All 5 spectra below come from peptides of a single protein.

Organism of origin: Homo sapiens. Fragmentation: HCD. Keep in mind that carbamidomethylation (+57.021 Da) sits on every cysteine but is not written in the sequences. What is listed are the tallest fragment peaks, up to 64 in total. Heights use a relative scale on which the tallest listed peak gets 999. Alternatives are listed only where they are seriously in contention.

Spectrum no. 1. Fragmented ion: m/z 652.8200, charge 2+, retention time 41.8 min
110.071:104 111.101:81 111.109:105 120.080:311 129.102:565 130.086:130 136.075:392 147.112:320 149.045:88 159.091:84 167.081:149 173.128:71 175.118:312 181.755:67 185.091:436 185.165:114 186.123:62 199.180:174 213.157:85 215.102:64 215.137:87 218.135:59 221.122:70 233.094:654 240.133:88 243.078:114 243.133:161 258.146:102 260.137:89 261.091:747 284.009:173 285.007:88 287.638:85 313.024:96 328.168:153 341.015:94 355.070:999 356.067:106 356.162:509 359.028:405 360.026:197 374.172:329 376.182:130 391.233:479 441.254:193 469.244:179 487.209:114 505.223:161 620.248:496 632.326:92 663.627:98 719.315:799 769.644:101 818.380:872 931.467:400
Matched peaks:
* 147.112 = y1
* 376.182 = y3
* 505.223 = y4
* 620.248 = y5
* 719.315 = y6
* 818.380 = y7
* 931.467 = y8
* 261.091 = b2
* 374.172 = b3
* 129.102 = y1-H2O
* 130.086 = y1-NH3
* 487.209 = y4-H2O
* 243.078 = b2-H2O
* 356.162 = b3-H2O
* 469.244 = b4-H2O
* 233.094 = a2
* 185.165 = internal IV-CO
* 213.157 = internal IV
* 215.102 = internal VD
Candidate peptides: {"EMLIVVDENDK": 0.99}

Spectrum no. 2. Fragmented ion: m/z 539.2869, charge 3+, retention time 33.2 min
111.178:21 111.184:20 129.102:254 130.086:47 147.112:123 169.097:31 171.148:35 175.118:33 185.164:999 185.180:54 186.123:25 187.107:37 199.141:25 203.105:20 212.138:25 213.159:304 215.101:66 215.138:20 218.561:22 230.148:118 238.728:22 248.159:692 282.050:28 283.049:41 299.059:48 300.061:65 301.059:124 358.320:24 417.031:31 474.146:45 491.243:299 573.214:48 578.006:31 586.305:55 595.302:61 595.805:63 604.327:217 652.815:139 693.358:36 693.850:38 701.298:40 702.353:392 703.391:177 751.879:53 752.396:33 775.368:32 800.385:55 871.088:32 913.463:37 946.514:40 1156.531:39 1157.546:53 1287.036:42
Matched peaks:
* 147.112 = y1
* 248.159 = y2
* 491.243 = y5
* 604.327 = y6
* 703.391 = y7
* 946.514 = y9
* 595.302 = y11²⁺
* 652.815 = y12²⁺
* 702.353 = y13²⁺
* 751.879 = y14²⁺
* 213.159 = b2
* 913.463 = b8
* 129.102 = y1-H2O
* 130.086 = y1-NH3
* 230.148 = y2-H2O
* 586.305 = y11-H2O²⁺
* 185.164 = a2
* 171.148 = internal VV-CO
* 187.107 = internal VD-CO
* 199.141 = internal VV
* 215.101 = internal VD
* 474.146 = internal DEND
* 595.805 = y11²⁺ M+1
Candidate peptides: {"IVVDENDKVIGADTK": 0.99}

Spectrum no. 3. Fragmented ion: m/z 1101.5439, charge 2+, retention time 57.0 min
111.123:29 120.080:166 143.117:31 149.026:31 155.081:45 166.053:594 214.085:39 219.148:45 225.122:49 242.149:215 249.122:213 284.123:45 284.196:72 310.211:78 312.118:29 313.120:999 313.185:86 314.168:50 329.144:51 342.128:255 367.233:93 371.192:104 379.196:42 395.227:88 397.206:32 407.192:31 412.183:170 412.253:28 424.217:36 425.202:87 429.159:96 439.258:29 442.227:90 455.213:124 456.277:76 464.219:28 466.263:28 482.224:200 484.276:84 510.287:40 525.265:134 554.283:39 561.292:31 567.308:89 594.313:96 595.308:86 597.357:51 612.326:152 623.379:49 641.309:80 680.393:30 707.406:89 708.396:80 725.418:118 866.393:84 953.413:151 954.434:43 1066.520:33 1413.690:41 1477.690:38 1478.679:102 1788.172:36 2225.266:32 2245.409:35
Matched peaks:
* 166.053 = y1
* 313.120 = y2
* 412.183 = y3
* 525.265 = y4
* 866.393 = y7
* 953.413 = y8
* 1066.520 = y9
* 1477.690 = y13
* 242.149 = b2
* 313.185 = b3
* 442.227 = b4
* 612.326 = b6
* 725.418 = b7
* 249.122 = y2-CH4SO
* 1413.690 = y13-CH4SO
* 225.122 = b2-NH3
* 424.217 = b4-H2O
* 425.202 = b4-NH3
* 594.313 = b6-H2O
* 595.308 = b6-NH3
* 707.406 = b7-H2O
* 708.396 = b7-NH3
* 155.081 = internal PG
* 284.123 = internal PGE
* 284.196 = internal LGI
* 314.168 = internal AEL
* 329.144 = internal QAE
* 342.128 = internal PED
* 371.192 = internal EQI
* 397.206 = internal IPGE
* 429.159 = internal SPED
* 455.213 = internal PEDI
* 554.283 = internal PEDIV
* 120.080 = Imm-F
Candidate peptides: {"LQAELGIPGEQISPEDIVFM[+15.9949]": 0.99}

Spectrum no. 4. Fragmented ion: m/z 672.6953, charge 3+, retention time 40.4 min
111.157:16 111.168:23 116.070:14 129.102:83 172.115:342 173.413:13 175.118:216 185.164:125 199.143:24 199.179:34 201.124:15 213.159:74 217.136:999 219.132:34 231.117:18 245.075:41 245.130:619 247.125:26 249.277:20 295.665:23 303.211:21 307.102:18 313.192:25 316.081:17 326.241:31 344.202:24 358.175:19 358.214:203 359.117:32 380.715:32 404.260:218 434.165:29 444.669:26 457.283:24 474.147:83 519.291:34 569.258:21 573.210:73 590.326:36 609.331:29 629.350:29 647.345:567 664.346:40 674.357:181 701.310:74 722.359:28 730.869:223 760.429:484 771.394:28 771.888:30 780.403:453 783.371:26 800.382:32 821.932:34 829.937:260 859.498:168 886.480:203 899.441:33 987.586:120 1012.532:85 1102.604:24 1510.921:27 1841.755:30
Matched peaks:
* 175.118 = y1
* 303.211 = y2
* 404.260 = y3
* 519.291 = y4
* 590.326 = y5
* 295.665 = y5²⁺
* 647.345 = y6
* 760.429 = y7
* 380.715 = y7²⁺
* 859.498 = y8
* 987.586 = y9
* 730.869 = y13²⁺
* 780.403 = y14²⁺
* 829.937 = y15²⁺
* 886.480 = y16²⁺
* 245.130 = b2
* 358.214 = b3
* 457.283 = b4
* 664.346 = y12-H2O²⁺
* 722.359 = y13-NH3²⁺
* 771.394 = y14-H2O²⁺
* 771.888 = y14-NH3²⁺
* 217.136 = a2
* 185.164 = internal IV-CO
* 199.143 = internal VV
* 213.159 = internal IV
* 245.075 = internal DE
* 326.241 = internal LIV
* 359.117 = internal DEN
* 474.147 = internal DEND
Candidate peptides: {"MLIVVDENDKVIGADTKR": 0.99}

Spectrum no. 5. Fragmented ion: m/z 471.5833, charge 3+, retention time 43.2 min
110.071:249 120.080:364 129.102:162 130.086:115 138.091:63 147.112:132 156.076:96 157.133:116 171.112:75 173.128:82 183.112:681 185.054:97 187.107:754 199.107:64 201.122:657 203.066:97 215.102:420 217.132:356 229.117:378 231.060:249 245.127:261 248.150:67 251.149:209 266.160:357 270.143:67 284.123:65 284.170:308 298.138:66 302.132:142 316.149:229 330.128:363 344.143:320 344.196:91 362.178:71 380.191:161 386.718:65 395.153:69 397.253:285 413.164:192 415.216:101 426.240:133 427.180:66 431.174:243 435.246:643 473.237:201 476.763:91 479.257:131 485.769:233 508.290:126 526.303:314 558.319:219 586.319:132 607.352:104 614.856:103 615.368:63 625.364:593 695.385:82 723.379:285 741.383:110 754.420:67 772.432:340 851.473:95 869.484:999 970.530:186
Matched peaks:
* 147.112 = y1
* 284.170 = y2
* 397.253 = y3
* 625.364 = y5
* 772.432 = y6
* 386.718 = y6²⁺
* 869.484 = y7
* 435.246 = y7²⁺
* 970.530 = y8
* 485.769 = y8²⁺
* 229.117 = b2
* 344.143 = b3
* 129.102 = y1-H2O
* 130.086 = y1-NH3
* 266.160 = y2-H2O
* 508.290 = y4-H2O
* 607.352 = y5-H2O
* 754.420 = y6-H2O
* 851.473 = y7-H2O
* 426.240 = y7-H2O²⁺
* 476.763 = y8-H2O²⁺
* 201.122 = a2
* 316.149 = a3
* 171.112 = internal TP-CO
* 187.107 = internal DV-CO
* 199.107 = internal TP
* 203.066 = internal DD-CO
* 215.102 = internal DV
* 217.132 = internal PF-CO
* 231.060 = internal DD
* 245.127 = internal PF
* 251.149 = internal LH
* 330.128 = internal DDV
* 344.196 = internal PFV
* 362.178 = internal ELH-H2O
* 380.191 = internal ELH
* 431.174 = internal DDVT
* 473.237 = internal PFVE
* 479.257 = internal VELH
* 586.319 = internal PFVEL
* 723.379 = internal PFVELH
* 110.071 = Imm-H
* 120.080 = Imm-F
Candidate peptides: {"LDDVTPFVELHK": 0.99}

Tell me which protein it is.
Isopentenyl-diphosphate delta-isomerase 2 (IDI2, Q9BXS1).

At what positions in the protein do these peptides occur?
EMLIVVDENDK (19-29), MLIVVDENDKVIGADTKR (20-37), IVVDENDKVIGADTK (22-36), LQAELGIPGEQISPEDIVFM (112-131), LDDVTPFVELHK (212-223).

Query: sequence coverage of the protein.
The sequence coverage is 51 of 227 residues, equal to 22%.